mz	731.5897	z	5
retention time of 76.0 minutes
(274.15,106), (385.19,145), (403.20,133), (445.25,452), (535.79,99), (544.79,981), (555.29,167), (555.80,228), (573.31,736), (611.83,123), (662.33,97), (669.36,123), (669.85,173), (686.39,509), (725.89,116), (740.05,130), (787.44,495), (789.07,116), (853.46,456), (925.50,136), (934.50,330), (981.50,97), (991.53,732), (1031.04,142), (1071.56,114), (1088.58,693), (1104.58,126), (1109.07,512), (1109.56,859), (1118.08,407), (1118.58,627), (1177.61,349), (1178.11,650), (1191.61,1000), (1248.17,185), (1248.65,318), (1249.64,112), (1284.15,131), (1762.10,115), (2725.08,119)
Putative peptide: LRLHAFDQQLDLELRPDSSFLAPGFTLQNVGR
Confidence: near certain, 99%
Other possibilities: none found
Mods: none
Molecular formula: C164H257N47O48
Calculated mass: 3652.9114 Da
Mass error: +0.2 ppm
Cleavages seen: 17 of 31
Protein match: A disintegrin and metalloproteinase with thrombospondin motifs 1 (ADAMTS1, Q9UHI8)
Taxon: Homo sapiens
Precursor neutral mass: 3652.912 Da
Order taken from the database: L1-D7, E13-L14, R15-D17, N29-R32
Ions assigned:
  403.20 PGFT internal
  445.25 y4
  535.79 y10-18^2+
  544.79 y10^2+
  555.29 b9^2+
  555.80 b9^2+ M+1
  573.31 y5
  611.83 b10^2+
  669.36 b11^2+
  686.39 y6
  725.89 b12^2+
  787.44 y7
  853.46 b7
  934.50 y8
  981.50 y18^2+
  991.53 y9
  1031.04 b17^2+
  1071.56 y10-17
  1088.58 y10
  1109.07 b19-18^2+
  1109.56 b9
  1118.08 b19^2+
  1118.58 b19^2+ M+1
  1191.61 b20^2+
  1248.17 b21^2+

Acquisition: The sample was prepared from Homo sapiens. Sample details: material: urine; method: MStern blot, Q Exactive, 75 min gradient, DDA. The proteins were cleaved with trypsin. Fragmentation was carried out by HCD.